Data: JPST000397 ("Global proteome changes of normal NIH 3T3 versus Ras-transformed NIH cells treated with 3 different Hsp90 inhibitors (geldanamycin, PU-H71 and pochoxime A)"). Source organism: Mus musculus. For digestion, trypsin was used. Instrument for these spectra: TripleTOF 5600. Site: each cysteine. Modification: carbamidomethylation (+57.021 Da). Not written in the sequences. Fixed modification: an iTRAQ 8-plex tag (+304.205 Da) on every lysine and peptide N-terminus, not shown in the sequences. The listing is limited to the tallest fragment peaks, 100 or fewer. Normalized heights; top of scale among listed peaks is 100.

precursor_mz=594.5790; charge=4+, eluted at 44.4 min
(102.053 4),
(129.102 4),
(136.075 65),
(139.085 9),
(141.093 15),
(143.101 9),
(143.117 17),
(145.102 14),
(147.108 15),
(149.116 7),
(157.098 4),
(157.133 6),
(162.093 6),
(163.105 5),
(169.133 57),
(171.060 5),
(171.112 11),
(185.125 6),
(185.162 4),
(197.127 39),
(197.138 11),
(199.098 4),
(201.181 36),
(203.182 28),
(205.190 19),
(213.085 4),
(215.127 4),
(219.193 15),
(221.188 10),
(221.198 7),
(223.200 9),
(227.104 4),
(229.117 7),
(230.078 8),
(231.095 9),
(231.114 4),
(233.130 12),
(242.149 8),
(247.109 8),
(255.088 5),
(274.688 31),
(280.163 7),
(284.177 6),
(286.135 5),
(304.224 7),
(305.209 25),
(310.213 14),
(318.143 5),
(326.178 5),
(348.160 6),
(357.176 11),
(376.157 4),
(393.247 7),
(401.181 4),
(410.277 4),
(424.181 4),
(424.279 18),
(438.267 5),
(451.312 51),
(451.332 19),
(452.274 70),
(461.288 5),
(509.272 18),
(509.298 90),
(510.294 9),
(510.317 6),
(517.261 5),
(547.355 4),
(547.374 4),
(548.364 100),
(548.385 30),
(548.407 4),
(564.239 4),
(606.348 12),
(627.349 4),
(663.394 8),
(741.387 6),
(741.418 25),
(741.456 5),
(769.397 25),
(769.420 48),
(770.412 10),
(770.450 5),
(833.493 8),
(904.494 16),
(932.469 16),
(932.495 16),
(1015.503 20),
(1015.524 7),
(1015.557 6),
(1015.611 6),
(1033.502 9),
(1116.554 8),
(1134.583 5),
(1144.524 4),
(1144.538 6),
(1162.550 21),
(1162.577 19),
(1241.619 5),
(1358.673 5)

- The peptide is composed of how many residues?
  The peptide has 16 residues.

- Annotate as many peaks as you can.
  m/z 451.312: y1 +K
m/z 548.364: y2 +P
m/z 274.688: y2^2
m/z 663.394: y3 +D
m/z 833.493: y5 +GL
m/z 452.274: b1 +F
m/z 509.298: b2 +G
m/z 606.348: b3 +P
m/z 769.420: b4 +Y
m/z 932.469: b5 +Y
m/z 1033.502: b6 +T
m/z 1162.577: b7 +E
m/z 1358.673: b9 +PV
m/z 1015.524: b6-H2O
m/z 1144.538: b7-H2O
m/z 1241.619: b8-H2O
m/z 424.279: a1
m/z 741.418: a4
m/z 242.149: int. IAG
m/z 286.135: int. GLD
m/z 318.143: int. GPY
m/z 424.181: int. PYY
m/z 438.267: int. PVIAG
m/z 102.053: imm(E)
m/z 136.075: imm(Y)
m/z 305.209: intact tag

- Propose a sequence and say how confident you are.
  FGPYYTEPVIAGLDPK (confidence 99%)

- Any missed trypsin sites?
  Zero.

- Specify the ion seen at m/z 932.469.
  The identity of the m/z 932.469 peak is b5: the first 5 residues (FGPYY), charge 1+.

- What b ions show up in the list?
  b1, b2, b3, b4, b5, b6, b7 and b9.

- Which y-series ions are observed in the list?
  y1, y2, y3 and y5.